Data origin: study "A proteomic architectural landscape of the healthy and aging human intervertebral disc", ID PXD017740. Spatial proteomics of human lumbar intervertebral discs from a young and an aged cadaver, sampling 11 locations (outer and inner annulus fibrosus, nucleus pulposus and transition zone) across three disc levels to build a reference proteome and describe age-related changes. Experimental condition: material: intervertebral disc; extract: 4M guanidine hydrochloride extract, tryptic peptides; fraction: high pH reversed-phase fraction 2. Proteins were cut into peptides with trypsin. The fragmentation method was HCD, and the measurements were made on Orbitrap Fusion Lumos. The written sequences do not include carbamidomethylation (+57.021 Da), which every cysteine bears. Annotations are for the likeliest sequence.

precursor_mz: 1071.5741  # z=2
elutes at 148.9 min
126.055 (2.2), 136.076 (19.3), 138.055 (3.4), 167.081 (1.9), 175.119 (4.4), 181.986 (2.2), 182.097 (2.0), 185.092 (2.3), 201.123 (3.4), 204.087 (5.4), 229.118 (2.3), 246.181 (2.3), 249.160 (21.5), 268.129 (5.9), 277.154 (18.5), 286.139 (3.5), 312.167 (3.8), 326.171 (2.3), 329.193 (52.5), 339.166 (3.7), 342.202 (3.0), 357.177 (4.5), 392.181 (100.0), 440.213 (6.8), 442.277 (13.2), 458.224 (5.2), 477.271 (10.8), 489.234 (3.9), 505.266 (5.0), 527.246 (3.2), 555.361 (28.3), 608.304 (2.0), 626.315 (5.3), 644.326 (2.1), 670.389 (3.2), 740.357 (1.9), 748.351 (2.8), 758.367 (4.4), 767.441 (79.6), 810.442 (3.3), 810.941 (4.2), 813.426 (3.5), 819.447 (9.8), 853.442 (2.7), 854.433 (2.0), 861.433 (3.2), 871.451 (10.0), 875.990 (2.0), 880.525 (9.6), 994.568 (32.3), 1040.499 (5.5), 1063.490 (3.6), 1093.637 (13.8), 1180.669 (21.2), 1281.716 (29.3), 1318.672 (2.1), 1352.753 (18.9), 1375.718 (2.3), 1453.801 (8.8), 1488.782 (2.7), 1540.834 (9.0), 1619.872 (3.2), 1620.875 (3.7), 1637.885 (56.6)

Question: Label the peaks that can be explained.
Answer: y(1) +R at 175.119; y(3) +PG at 329.193; y(4) +L at 442.277; y(5) +L at 555.361; y(6) +D at 670.389; y(7) +P at 767.441; y(8) +I at 880.525; y(9) +N at 994.568; y(10) +V at 1093.637; y(11) +S at 1180.669; y(12) +T at 1281.716; y(13) +A at 1352.753; y(14) +T at 1453.801; y(15) +S at 1540.834; y(16) +P at 1637.885; y(16)²⁺ at 819.447; y(17)²⁺ +L at 875.990; b(2) +YL at 277.154; b(3) +D at 392.181; b(4) +L at 505.266; b(8) at 861.433; b(13) at 1375.718; y(3)-NH3 at 312.167; y(16)-H2O at 1619.872; y(16)-H2O²⁺ at 810.442; y(16)-NH3²⁺ at 810.941; a(2) at 249.160; a(4) at 477.271; int. PS-H2O at 167.081; int. PS at 185.092; int. LD-CO at 201.123; int. LD at 229.118; int. PST-H2O at 268.129; int. PST at 286.139; int. DLP at 326.171; int. LDL at 342.202; int. PSTA at 357.177; int. NIPD at 440.213; int. PSTAT at 458.224; immonium Y at 136.076; y(16)-H2O isotope at 1620.875

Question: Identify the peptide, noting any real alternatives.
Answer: YLDLPSTATSVNIPDLLPGR [99%]

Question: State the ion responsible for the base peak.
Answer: The peak at m/z 392.181 is assigned to b(3), which represents the first 3 residues (YLD), charge 1+.

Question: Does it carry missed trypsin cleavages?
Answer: Zero missed sites.

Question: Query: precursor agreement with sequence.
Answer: Error -1.5 ppm vs. calculated m/z 1071.5757.